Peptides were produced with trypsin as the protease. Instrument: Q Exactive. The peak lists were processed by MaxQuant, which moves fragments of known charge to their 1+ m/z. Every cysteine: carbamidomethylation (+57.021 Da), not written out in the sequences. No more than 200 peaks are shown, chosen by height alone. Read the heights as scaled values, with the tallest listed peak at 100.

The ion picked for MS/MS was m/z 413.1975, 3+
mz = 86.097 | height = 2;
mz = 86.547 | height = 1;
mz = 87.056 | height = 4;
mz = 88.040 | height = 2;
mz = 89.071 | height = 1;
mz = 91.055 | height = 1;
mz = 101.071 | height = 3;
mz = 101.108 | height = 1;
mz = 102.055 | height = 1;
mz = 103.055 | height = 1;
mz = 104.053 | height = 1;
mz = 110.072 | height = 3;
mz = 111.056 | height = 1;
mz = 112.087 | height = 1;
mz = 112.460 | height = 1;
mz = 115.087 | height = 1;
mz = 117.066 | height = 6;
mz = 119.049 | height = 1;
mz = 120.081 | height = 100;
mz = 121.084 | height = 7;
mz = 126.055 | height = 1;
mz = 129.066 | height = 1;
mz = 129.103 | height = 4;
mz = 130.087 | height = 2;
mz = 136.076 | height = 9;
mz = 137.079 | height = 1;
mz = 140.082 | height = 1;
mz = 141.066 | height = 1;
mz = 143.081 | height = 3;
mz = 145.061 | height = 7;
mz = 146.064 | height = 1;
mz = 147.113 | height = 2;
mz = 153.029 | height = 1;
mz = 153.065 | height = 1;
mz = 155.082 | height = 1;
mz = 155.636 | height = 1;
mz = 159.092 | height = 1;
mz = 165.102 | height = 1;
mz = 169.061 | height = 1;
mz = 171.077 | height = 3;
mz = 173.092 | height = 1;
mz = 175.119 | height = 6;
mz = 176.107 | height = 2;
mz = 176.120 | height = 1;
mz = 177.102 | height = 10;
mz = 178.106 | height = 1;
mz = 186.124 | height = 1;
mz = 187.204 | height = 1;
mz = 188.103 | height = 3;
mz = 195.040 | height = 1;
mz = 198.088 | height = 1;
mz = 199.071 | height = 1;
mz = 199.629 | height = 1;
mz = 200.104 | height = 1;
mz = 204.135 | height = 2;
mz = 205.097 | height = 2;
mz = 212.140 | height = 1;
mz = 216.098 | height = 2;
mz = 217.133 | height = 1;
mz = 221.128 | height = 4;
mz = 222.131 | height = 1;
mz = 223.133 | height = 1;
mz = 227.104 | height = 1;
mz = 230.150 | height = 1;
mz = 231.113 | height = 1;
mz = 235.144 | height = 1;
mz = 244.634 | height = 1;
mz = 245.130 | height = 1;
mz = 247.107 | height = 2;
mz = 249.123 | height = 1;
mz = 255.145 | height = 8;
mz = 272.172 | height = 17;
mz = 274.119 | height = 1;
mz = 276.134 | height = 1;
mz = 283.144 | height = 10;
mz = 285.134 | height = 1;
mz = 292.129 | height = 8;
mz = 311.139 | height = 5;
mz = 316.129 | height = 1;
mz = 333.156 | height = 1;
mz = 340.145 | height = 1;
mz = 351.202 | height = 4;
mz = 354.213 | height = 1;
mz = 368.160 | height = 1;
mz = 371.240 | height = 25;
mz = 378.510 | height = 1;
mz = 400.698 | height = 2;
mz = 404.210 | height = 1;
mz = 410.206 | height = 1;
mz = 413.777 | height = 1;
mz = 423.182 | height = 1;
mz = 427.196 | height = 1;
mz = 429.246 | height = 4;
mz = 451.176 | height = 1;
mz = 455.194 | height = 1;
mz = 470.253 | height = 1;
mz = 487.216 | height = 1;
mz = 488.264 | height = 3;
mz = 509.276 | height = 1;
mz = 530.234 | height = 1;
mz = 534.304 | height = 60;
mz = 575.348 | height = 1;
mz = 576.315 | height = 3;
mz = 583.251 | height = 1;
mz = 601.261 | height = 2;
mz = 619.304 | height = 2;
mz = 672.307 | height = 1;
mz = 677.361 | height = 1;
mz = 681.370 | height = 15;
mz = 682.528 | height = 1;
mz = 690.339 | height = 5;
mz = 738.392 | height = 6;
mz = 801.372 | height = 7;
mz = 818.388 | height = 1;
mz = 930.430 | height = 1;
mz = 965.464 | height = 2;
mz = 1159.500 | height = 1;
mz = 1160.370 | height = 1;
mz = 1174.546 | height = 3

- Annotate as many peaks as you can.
  y1 +K: 147.113
y2 +G: 204.135
y3 +F: 351.202
y3 2+: 176.107
y4 +H: 488.264
y4 2+: 244.634
y5 +M: 619.304
y6 +A: 690.339
y8 +FQ: 965.464
b2 +NT: 216.098
y1-H2O: 129.103
y1-NH3: 130.087
y2-H2O: 186.124
y4-H2O: 470.253
y7-NH3: 801.372
b2-H2O: 198.088
b2-NH3: 199.071
b5-H2O: 530.234
a1: 87.056
a2: 188.103
GFQ internal: 333.156
AMH internal: 340.145
AMHF internal: 487.216
Imm-Q: 101.071
Imm-K: 101.108
Imm-M: 104.053
Imm-H: 110.072
Imm-F: 120.081
Imm-F isotope: 121.084

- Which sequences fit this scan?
  1) NTGFQAMHFGK [99%]

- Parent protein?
  deoxyhypusine synthase (NEMVEDRAFT_v1g172583, A7SNR4), residues 50 to 60.